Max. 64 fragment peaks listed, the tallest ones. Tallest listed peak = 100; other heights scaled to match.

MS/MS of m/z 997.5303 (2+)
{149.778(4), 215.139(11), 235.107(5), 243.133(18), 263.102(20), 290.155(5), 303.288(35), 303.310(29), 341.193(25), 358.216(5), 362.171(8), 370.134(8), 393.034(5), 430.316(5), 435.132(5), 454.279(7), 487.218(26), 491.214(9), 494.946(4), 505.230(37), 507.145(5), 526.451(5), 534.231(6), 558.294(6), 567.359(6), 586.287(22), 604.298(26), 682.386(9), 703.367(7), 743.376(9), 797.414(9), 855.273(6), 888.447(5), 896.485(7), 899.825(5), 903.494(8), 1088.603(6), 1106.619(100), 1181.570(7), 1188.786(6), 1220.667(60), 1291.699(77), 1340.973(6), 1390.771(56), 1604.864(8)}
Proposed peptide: ELFDVVANPLVDDLIHGK (very high)
Modified residues: none; Formula: C91H144N22O28; Monoisotopic mass: 1993.0520 Da; Mass error: -3.0 ppm; Backbone bonds with an ion: 13 of 17; Protein: Kinesin-like protein KIF23 (Kif23, E9Q5G3); Location: 87-104; Neutral mass: 1993.046 Da
Labelled peaks: 215.139 (a2), 235.107 (FD-28 internal), 243.133 (b2), 263.102 (FD internal), 341.193 (y3), 362.171 (FDV internal), 454.279 (y4), 487.218 (b4-18), 505.230 (b4), 567.359 (y5), 586.287 (b5-18), 604.298 (b5), 682.386 (y6), 703.367 (b6), 797.414 (y7), 888.447 (b8), 896.485 (y8), 1088.603 (y10-18), 1106.619 (y10), 1220.667 (y11), 1291.699 (y12), 1390.771 (y13), 1604.864 (y15)

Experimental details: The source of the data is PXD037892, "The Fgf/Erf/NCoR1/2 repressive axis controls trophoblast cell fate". The sample is from Mus musculus. The study asks how Fgf/Erk signalling inhibition in mouse trophoblast stem cells turns the repressor Erf into a partner of the NCoR1/2 co-repressor complex to drive differentiation. Flag-tagged Erf or Tbl1x was pulled down from nuclear extracts of PD0325901-treated cells and interactors were identified by mass spectrometry. These two runs are Tbl1x-3xFlag pull-downs after PD treatment. Sample conditions: strain: TSGFP trophoblast stem cell line; material: trophoblast stem cells; genotype: Tbl1x-3xFlag overexpression; treatment: PD0325901; dose: 3 µM; extract: anti-FLAG co-immunoprecipitation of nuclear extract, on-bead digest; method: Q Exactive HF. Cleavage enzyme: trypsin. The data were collected using HCD fragmentation.